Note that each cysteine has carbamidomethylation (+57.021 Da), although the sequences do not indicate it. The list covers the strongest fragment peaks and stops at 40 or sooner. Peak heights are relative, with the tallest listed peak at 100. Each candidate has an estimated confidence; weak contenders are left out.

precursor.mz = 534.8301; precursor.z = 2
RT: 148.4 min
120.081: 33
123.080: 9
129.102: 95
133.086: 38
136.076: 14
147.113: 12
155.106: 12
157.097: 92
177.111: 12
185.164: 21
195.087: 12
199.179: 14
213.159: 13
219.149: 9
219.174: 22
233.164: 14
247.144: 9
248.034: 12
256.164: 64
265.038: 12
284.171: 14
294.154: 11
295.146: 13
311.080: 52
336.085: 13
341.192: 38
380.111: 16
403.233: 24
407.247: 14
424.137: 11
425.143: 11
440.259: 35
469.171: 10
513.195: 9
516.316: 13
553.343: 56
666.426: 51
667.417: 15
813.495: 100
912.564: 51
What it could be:
1) (carb)-IVFLLVGHK [very strong]
Modifications: carbamylation on the N-terminus
Elemental formula: C52H85N13O11
Calculated monoisotopic mass: 1067.6492 Da
Precursor mass error: -3.3 ppm
Share of listed intensity explained: 71%
Order not fixed by the main ion series: none
Peak assignments:
m/z 120.081: imm. F
m/z 129.102: a1
m/z 147.113: y1
m/z 157.097: b1
m/z 185.164: LV-28 internal
m/z 195.087: GH internal
m/z 213.159: LV internal
m/z 219.149: VF-28 internal
m/z 247.144: VF internal
m/z 256.164: b2
m/z 284.171: y2
m/z 294.154: VGH internal
m/z 341.192: y3
m/z 403.233: b3
m/z 407.247: y7^2+
m/z 440.259: y4
m/z 516.316: b4
m/z 553.343: y5
m/z 666.426: y6
m/z 813.495: y7
m/z 912.564: y8

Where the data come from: Organism(s): Homo sapiens. Sample conditions: run type: fraction series; strain: HEK293; material: cells; dose: 1 mg peptide; fraction: 06. Peptides were generated by digestion with trypsin. The fragmentation method was HCD.